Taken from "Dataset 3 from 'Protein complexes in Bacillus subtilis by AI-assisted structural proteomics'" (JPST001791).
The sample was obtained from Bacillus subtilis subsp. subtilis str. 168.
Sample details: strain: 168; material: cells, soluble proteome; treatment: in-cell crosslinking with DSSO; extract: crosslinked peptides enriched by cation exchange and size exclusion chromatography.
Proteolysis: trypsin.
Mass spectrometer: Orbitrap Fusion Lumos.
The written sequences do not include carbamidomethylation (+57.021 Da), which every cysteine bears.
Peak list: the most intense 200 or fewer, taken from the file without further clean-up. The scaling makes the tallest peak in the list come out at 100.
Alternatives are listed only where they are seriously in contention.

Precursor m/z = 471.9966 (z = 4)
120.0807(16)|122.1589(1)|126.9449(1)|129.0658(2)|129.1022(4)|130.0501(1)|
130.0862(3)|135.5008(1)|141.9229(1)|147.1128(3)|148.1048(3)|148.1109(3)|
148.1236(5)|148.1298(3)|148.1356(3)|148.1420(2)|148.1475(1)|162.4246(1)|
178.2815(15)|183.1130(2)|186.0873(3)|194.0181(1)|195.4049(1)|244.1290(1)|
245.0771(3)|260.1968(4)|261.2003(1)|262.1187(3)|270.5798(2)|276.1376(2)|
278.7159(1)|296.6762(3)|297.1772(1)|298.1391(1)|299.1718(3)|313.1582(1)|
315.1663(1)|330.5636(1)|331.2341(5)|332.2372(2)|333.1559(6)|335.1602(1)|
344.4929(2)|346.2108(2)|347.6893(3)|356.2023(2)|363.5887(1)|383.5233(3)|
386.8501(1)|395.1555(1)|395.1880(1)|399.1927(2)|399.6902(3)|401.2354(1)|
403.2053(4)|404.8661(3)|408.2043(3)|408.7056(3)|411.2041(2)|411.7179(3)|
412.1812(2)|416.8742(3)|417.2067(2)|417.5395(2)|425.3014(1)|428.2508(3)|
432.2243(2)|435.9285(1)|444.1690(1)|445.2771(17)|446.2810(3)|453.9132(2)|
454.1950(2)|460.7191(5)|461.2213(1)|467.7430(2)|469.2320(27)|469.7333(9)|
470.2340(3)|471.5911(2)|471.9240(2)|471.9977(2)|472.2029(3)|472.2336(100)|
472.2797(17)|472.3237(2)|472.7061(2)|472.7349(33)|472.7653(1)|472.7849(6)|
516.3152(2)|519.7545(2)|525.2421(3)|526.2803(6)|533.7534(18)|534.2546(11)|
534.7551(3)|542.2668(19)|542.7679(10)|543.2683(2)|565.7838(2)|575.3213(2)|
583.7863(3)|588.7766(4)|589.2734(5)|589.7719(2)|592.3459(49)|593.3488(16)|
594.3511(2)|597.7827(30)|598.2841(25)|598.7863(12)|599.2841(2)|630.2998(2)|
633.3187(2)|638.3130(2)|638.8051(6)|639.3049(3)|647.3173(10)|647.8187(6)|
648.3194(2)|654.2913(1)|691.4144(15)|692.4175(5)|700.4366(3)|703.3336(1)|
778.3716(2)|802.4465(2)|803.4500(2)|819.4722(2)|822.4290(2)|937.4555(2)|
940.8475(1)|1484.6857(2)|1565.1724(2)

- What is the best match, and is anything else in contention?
  M(ox)KHLPAQDEQVFNAIK
Confidence: 0.99

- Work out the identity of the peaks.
  y1 at 147.1128 | y2 at 260.1968 | y3 at 331.2341 | y4 at 445.2771 | y5 at 592.3459 | y5(2+) at 296.6762 | y6 at 691.4144 | y6(2+) at 346.2108 | y7 at 819.4722 | b2 at 276.1376 | b4 at 526.2803 | b6(2+) at 347.6893 | b7 at 822.4290 | b7(2+) at 411.7179 | b8 at 937.4555 | b8(2+) at 469.2320 | b8(3+) at 313.1582 | b9(2+) at 533.7534 | b10(2+) at 597.7827 | b11(2+) at 647.3173 | y1-18 at 129.1022 | y1-17 at 130.0862 | y4-17 at 428.2508 | y5-17 at 575.3213 | y7-17 at 802.4465 | b3-18 at 395.1880 | b7-17(2+) at 403.2053 | b8-17(2+) at 460.7191 | b9-17(2+) at 525.2421 | b10-18(2+) at 588.7766 | b10-17(2+) at 589.2734 | b11-18(2+) at 638.3130 | b11-17(2+) at 638.8051 | precursor-17(4+) at 467.7430 | precursor(4+) at 471.9977 | NA internal at 186.0873 | DE internal at 245.0771 | FN internal at 262.1187 | NAI internal at 299.1718 | FNA internal at 333.1559 | PAQD internal at 412.1812 | VFNA internal at 432.2243 | AQDE internal at 444.1690 | DEQV internal at 472.2029 | immonium F at 120.0807 | y2 13C at 261.2003 | y5(2+) 13C at 297.1772 | y3 13C at 332.2372 | y4 13C at 446.2810 | b8-17(2+) 13C at 461.2213 | b8(2+) 13C at 469.7333 | b8(2+) 13C2 at 470.2340 | b9(2+) 13C at 534.2546 | b9(2+) 13C2 at 534.7551 | b10-17(2+) 13C at 589.7719 | y5 13C at 593.3488 | y5 13C2 at 594.3511 | b10(2+) 13C at 598.2841 | b10(2+) 13C2 at 598.7863 | b10(2+) 13C3 at 599.2841 | b11-17(2+) 13C at 639.3049 | b11(2+) 13C at 647.8187 | b11(2+) 13C2 at 648.3194 | y6 13C at 692.4175 | y7-17 13C at 803.4500